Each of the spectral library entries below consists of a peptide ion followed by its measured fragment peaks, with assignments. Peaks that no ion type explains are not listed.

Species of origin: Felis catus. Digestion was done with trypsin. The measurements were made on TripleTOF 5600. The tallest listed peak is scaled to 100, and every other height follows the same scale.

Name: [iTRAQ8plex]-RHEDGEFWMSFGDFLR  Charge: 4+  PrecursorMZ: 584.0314
• [104.052,9] = M immonium
• [110.071,6] = H immonium
• [159.090,100] = W immonium
• [175.117,28] = y1
• [207.112,24] = int(SF-CO)
• [235.106,10] = int(SF)
• [271.175,10] = y2-NH3
• [288.202,5] = y2
• [320.123,19] = int(FGD)
• [418.247,6] = y3-NH3
• [435.271,47] = y3
• [461.313,6] = b1
• [514.759,43] = b6++
• [550.296,9] = y4
• [607.320,60] = y5
• [681.325,6] = b8++
• [727.410,4] = b3
• [754.388,22] = y6
• [841.417,86] = y7
• [842.437,28] = b4
• [882.441,4] = b5-NH3
• [899.468,14] = b5
• [972.466,9] = y8
• [1000.515,7] = a6
• [1028.505,20] = b6
• [1147.579,17] = a7
• [1175.575,45] = b7
How sure: confident, 99%

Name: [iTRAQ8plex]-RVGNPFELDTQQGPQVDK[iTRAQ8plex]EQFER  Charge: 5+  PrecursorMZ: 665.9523
• [101.071,11] = Q immonium
• [158.092,7] = y1-NH3
• [175.118,23] = y1
• [217.134,10] = int(PF-CO)
• [226.119,19] = y3++
• [230.113,7] = int(TQ)
• [245.127,7] = int(PF)
• [277.117,7] = int(FE)
• [283.140,9] = int(QGP)
• [304.161,6] = y2
• [305.211,6] = intact tag
• [374.172,8] = int(PFE)
• [451.231,12] = y3
• [461.306,6] = b1
• [579.286,19] = y4
• [690.319,6] = y5-H2O
• [703.451,6] = a4
• [708.331,16] = y5
• [714.415,19] = b4-NH3
• [731.444,47] = b4
• [790.409,10] = y10++
• [800.508,6] = a5
• [828.495,41] = b5
• [836.429,14] = b12-H2O++
• [947.574,9] = a6
• [975.566,33] = b6
• [1076.616,20] = a7
• [1104.608,100] = b7
• [1140.624,15] = y6
• [1217.698,16] = b8
• [1255.660,6] = y7
• [1332.721,67] = b9
• [1354.742,8] = y8
• [1415.752,11] = b10-H2O
• [1433.777,6] = b10
• [1579.858,12] = y10
• [1636.873,17] = y11
• [1747.877,8] = y12-NH3
How sure: confident, 99%